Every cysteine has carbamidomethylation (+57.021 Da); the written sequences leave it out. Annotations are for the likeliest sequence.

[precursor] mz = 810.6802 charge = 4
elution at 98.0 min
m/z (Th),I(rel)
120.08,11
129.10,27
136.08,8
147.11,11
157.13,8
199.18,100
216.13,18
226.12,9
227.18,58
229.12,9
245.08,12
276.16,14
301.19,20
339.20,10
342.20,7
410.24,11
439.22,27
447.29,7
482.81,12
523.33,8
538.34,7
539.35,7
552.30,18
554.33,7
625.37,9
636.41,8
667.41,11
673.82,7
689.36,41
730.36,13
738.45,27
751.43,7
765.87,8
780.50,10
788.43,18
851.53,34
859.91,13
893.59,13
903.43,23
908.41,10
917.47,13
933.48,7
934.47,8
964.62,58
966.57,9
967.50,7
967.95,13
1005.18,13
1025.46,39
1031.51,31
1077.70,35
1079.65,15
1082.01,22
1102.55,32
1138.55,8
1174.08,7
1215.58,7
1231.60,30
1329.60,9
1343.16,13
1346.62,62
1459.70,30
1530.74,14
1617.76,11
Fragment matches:
199.18	a2
1346.62	y11
964.62	b9
227.18	b2
689.36	y5
1025.46	y18++
1077.70	b10
1102.55	y9
1031.51	y8
1459.70	y12
1231.60	y10
439.22	y3
129.10	y1-H2O
903.43	y16++
1082.01	y19++
216.13	int SK
552.30	y4
788.43	y6
1530.74	y13
276.16	y2
1343.16	y24++
859.91	y15++
917.47	y7
1005.18	y27+++
730.36	y12++
967.95	y17++
893.59	b8
245.08	int DE
482.81	b9++
1617.76	y14
410.24	int PQLA
147.11	y1
780.50	b7
339.20	int PQL
226.12	int PQ
1329.60	y11-NH3
229.12	int LD
523.33	int PQLAL
636.41	int PQLALL
136.08	Y immonium
1138.55	y20++
765.87	y13++
342.20	int LLD
673.82	y11++
1174.08	y21++
539.35	b10++
447.29	b8++
Possible sequences:
  LLLSKPQLALLDESTSALDEANEVHLYEK, near certain
Calculated monoisotopic mass: 3238.6973 Da
Mass error: -1.7 ppm
Matched intensity: 83%
Cleavages seen: 24 of 28
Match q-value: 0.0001
Order taken from the database: L3-K5, P6-Q7

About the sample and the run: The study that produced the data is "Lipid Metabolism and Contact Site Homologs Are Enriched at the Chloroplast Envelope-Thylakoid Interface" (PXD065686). Species: Lathyrus oleraceus. The sample: material: chloroplast membrane fraction; extract: sucrose gradient membrane fraction, in-gel tryptic digest. The protease here was trypsin. Note that the instrument was Orbitrap Eclipse.